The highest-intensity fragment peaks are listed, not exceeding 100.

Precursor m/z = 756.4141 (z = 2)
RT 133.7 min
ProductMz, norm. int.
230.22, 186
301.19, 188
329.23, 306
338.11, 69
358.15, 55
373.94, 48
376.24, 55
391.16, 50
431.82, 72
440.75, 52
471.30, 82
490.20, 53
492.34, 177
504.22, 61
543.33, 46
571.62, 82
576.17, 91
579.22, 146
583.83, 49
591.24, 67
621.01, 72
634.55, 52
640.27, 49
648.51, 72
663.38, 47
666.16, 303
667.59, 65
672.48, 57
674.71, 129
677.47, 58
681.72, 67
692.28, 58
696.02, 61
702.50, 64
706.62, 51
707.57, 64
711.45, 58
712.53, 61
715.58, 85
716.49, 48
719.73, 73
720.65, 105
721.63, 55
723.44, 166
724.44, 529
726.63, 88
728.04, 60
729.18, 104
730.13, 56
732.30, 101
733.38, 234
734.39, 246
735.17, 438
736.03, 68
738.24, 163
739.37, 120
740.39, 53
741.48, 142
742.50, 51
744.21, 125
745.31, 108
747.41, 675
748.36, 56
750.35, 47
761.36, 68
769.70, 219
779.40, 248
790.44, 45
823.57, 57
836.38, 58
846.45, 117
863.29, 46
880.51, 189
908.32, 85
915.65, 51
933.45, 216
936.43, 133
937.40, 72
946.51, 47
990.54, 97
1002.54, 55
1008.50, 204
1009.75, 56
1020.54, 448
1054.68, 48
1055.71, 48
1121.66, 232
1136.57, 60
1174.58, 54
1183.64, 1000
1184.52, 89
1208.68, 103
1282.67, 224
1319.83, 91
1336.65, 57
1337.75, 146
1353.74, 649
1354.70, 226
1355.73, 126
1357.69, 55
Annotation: y3 391.16 | y4 504.22 | y6 733.38 | y7 846.45 | y8 933.45 | y9 1020.54 | y10 1183.64 | b1 329.23 | b2 492.34 | b3 579.22 | b5 779.40 | b6 880.51 | b7 1008.50 | b8 1121.66 | b9 1208.68 | b10 1337.75 | y9-H2O 1002.54 | b5-H2O 761.36 | b7-H2O 990.54 | a1 301.19 | parent-H2O 2+ 747.41 | y10 iso1 1184.52
Ranked matches:
- [+229.1629]-VYSSITQLSER: 99%
Elemental formula: C63[13C]4H111N16[15N]O22 | Monoisotopic mass: 1510.8194 Da | Explained intensity: 39% | Observed mass: 1510.814 Da | Peptide ends: one end was not made by the enzyme

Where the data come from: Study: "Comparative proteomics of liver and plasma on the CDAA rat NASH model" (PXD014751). Organism of origin: Rattus norvegicus. Experimental condition: strain: Han Wistar (RjHan:WI); time: 12 weeks on diet; diet: CDAA and CSAA animals mixed in one TMT plex. Peptides were generated by digestion with trypsin. The measurements used Orbitrap Fusion Lumos as the mass spectrometer and CID for fragmentation. Expect fragment mass errors of up to 0.5 m/z.